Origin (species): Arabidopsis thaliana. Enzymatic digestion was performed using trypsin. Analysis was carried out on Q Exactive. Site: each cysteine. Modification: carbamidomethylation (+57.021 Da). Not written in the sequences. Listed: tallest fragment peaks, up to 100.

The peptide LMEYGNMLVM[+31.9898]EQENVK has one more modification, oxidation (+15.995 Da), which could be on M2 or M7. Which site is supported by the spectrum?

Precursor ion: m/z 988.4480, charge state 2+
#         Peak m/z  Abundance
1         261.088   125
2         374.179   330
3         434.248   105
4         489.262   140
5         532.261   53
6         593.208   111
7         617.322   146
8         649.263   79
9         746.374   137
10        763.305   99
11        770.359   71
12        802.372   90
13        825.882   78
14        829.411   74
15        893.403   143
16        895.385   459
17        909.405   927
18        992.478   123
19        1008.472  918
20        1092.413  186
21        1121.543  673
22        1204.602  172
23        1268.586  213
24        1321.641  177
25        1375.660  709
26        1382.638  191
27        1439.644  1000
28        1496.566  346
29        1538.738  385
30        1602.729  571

Site assignment: M7 (LMEYGNM[+15.9949]LVM[+31.9898]EQENVK). Compatible with b3+ at 374.179, y12+ at 1439.644 and y13+ at 1602.729: M7. Not compatible: M2.

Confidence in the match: 90%
Annotated peaks:
m/z 374.18: b3+
m/z 489.26: y4+
m/z 617.32: y5+
m/z 746.37: y6+
m/z 909.41: y7+
m/z 1008.47: y8+
m/z 1121.54: y9+
m/z 1204.60: y10-CH4SO+
m/z 1268.59: y10+
m/z 1375.66: y12-CH4SO+
m/z 1382.64: y11+
m/z 1439.64: y12+
m/z 1602.73: y13+